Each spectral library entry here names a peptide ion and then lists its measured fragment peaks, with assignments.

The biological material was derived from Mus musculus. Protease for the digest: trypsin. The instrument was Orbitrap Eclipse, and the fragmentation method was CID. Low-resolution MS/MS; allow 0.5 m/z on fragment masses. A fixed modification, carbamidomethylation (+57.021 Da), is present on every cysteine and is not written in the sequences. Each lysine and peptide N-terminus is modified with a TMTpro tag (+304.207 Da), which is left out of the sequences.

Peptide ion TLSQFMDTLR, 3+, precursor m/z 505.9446
175.09	41 (y1)
198.01	41
216.07	29
288.20	37 (y2)
294.64	52
303.50	116
312.27	28
318.26	86 (y5 2+)
322.14	24
358.06	27
358.79	330
367.74	122
377.69	42
382.87	36
388.31	27
389.25	219 (y3)
391.77	357 (y6 2+)
406.48	53 (b1)
418.37	103
427.41	64
432.38	137 (b5-H2O 2+)
433.21	62
440.50	24
441.38	999 (b5 2+)
446.76	114 (y7-H2O 2+)
453.03	39
455.67	276 (y7 2+)
460.27	24
482.95	24
486.24	79
487.45	91 (y4-NH3)
488.80	53
489.88	29
490.55	57
491.87	52
494.28	332
497.01	108
497.73	25
499.99	24
518.25	24
519.41	285 (b2)
524.09	46
532.62	34
541.09	26
588.49	72 (b3-H2O)
606.60	174 (b3)
614.97	82 (b8 2+)
617.06	27
625.35	26
634.23	102
635.49	759 (y5)
662.30	37
671.34	38
716.46	26
733.30	28
734.68	627 (b4)
754.51	131
762.42	102
764.31	34
782.48	491 (y6)
783.40	102 (y6 M+1)
863.47	29
881.51	178 (b5)
882.35	33 (b5 M+1)
How sure: firm, 99%